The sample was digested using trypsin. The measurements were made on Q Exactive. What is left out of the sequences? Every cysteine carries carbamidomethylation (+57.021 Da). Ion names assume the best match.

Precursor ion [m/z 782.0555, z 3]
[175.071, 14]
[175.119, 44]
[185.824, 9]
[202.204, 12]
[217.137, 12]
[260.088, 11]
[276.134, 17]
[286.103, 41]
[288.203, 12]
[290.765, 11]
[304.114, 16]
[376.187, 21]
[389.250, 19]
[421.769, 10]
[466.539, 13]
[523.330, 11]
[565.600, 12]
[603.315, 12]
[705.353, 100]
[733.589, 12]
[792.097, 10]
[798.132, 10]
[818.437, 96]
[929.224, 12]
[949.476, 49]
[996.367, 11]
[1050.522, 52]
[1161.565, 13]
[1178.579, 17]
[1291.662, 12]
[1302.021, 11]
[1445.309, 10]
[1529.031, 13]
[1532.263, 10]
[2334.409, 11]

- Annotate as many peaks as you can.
  y1 +R at 175.119; y2 +L at 288.203; y3 +T at 389.250; y6 +SND at 705.353; y7 +I at 818.437; y8 +M at 949.476; y9 +T at 1050.522; y10 +Q at 1178.579; y11 +I at 1291.662; b2 +SS at 175.071; b3 +E at 304.114; y10-NH3 at 1161.565; b3-H2O at 286.103; internal FGA at 276.134; internal LDF at 376.187

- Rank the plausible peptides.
    SSEFGAVLDFIQTMISNDTLR (confidence 99%)

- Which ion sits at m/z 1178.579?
  m/z 1178.579 is labelled y10, which refers to the last 10 residues (QTMISNDTLR), charge 1+.

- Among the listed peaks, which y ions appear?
  y1, y2, y3, y6, y7, y8, y9, y10 and y11.